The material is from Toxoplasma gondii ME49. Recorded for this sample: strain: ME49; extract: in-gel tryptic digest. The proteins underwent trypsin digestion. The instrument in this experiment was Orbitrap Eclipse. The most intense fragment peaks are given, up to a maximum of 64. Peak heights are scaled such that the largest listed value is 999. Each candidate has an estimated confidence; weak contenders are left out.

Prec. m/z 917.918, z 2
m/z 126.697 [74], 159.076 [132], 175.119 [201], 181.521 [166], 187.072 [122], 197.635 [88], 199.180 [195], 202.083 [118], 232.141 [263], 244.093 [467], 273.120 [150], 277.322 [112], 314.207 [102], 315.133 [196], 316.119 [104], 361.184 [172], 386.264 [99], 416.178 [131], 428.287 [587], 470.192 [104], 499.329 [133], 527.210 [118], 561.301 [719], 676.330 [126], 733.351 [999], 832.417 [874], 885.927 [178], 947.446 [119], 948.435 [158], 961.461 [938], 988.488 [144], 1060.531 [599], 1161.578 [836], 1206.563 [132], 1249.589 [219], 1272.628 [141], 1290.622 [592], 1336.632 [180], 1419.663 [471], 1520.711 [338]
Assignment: DAGATEETVEVGDSLEGR
Match probability: 99%
Formula: C73H119N21O34; Calculated mass: 1833.8228 Da; Share of listed intensity explained: 72%; Bond coverage: 15 of 17; Protein match: RNA recognition motif-containing protein (TGME49_265250, S8EZA8); Position in protein: 1223-1240; Taxon: Toxoplasma gondii; Observed mass: 1833.821 Da; Order not shown by the fragments: D1-A2, S14-L15
What each peak is:
y7	733.351
y9	961.461
y8	832.417
y11	1161.578
y5	561.301
y10	1060.531
y12	1290.622
y13	1419.663
b3	244.093
y14	1520.711
y2	232.141
y1	175.119
b4	315.133
y3	361.184
a2	159.076
b5	416.178
y6	676.330
b2	187.072
b6-18	527.210